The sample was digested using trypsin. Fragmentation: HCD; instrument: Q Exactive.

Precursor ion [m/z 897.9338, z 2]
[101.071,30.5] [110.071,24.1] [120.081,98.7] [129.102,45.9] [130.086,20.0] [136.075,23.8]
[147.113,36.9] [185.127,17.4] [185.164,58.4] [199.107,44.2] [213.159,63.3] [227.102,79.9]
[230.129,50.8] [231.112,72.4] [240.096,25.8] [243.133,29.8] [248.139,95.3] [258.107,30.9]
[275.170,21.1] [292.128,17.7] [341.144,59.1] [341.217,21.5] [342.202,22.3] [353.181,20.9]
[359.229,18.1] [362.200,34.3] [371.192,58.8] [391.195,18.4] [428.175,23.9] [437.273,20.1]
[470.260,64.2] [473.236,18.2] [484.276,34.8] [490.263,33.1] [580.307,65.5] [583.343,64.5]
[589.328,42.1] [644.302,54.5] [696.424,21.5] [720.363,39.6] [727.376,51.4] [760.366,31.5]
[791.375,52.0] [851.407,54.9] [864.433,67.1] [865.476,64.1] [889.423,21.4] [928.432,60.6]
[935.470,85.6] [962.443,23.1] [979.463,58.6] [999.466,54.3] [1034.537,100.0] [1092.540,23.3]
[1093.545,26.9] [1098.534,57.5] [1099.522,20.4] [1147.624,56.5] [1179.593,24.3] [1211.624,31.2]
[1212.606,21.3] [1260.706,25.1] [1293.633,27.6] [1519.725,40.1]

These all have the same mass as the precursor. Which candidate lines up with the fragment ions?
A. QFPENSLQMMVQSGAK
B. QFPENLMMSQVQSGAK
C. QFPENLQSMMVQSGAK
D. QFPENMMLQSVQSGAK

A, that is, QFPENSLQMMVQSGAK. Compare the matched b and y ions: 13 for A, 10 for B, 11 for C and 9 for D.

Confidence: fairly high, 90%
Peak identities: 101.07 is a1 | 120.08 is imm. F | 129.10 is y1-H2O | 130.09 is y1-NH3 | 147.11 is y1 | 248.14 is a2 | 275.17 is y3 | 341.14 is internal PEN | 362.20 is y4 | 428.18 is internal PENS | 473.24 is y5-NH3 | 490.26 is y5 | 589.33 is y6 | 720.36 is y7 | 760.37 is y14++ | 851.41 is y8 | 889.42 is parent-NH3++ | 962.44 is y9-NH3 | 979.46 is y9 | 1092.54 is y10 | 1093.55 is y10 isotope | 1179.59 is y11 | 1293.63 is y12 | 1519.73 is y14